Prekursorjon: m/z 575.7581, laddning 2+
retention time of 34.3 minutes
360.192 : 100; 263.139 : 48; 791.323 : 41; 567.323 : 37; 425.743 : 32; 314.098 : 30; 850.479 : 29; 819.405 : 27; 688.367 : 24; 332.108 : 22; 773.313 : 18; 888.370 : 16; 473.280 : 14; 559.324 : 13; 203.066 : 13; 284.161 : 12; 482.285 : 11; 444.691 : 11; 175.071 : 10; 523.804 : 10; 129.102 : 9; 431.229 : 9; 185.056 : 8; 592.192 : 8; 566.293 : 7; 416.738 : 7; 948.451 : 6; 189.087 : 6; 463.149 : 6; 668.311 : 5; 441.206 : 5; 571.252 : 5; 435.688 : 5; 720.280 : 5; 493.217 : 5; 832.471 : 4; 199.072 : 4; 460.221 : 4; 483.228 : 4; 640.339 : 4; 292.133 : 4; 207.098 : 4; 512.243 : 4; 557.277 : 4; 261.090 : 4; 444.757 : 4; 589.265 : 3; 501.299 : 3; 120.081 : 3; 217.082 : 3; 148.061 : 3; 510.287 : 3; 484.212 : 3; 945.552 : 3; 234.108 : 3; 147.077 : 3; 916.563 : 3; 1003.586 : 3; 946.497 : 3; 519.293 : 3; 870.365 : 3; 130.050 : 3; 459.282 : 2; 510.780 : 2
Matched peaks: 120.08 is F immonium | 175.07 is a2 | 185.06 is b2-H2O | 189.09 is int(SE-CO) | 199.07 is int(SE-H2O) | 203.07 is b2 | 217.08 is int(SE) | 261.09 is int(EM) | 263.14 is y2 | 314.10 is b3-H2O | 332.11 is b3 | 360.19 is y3 | 431.23 is y4 | 435.69 is b8-H2O++ | 444.69 is b8++ | 460.22 is int(MEKA) | 463.15 is b4 | 484.21 is b9-H2O++ | 493.22 is b9++ | 559.32 is y5 | 592.19 is b5 | 688.37 is y6 | 720.28 is b6 | 773.31 is b7-H2O | 791.32 is b7 | 819.41 is y7 | 870.37 is b8-H2O | 888.37 is b8 | 948.45 is y8
Match: DSEMEKAPPF - near certain
Explained intensity: 64%; Backbone bonds with an ion: 8 of 9; Precursor neutral mass: 1149.502 Da; Residues the ladder does not order: D1-S2

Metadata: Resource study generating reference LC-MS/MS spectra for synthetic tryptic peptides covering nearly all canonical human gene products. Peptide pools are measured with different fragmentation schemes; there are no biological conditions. Experimental condition: run type: standard. Peptide fragmentation: HCD. Source: synthetic peptides.